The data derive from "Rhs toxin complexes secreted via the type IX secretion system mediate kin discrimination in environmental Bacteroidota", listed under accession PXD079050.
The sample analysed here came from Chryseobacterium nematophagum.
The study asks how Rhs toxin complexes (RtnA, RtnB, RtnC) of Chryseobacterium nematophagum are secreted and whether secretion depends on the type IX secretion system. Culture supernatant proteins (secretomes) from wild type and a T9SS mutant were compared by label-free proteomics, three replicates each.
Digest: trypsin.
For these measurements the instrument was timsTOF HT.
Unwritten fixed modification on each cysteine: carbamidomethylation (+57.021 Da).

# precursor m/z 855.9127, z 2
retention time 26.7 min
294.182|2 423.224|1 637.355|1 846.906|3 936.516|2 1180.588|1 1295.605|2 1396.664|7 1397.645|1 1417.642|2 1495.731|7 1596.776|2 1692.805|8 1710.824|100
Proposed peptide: NTVTDEDGNKTIEFK
Match confidence: secure
Mods: none | Molecular formula: C72H115N19O29 | Theoretical neutral mass: 1709.8108 Da | Mass error: +0.0 ppm | Backbone bonds with an ion: 9 of 14 | Precursor neutral mass: 1709.811 Da | Order not shown by the fragments: E6-D7, G8-K10, T11-I12, F14-K15
Peak assignments:
294.182|2 [y2] 423.224|1 [y3] 637.355|1 [y5] 846.906|3 [precursor-H2O++] 936.516|2 [y8] 1180.588|1 [y10] 1295.605|2 [y11] 1396.664|7 [y12] 1397.645|1 [none] 1417.642|2 [b13] 1495.731|7 [y13] 1596.776|2 [y14] 1692.805|8 [none] 1710.824|100 [precursor]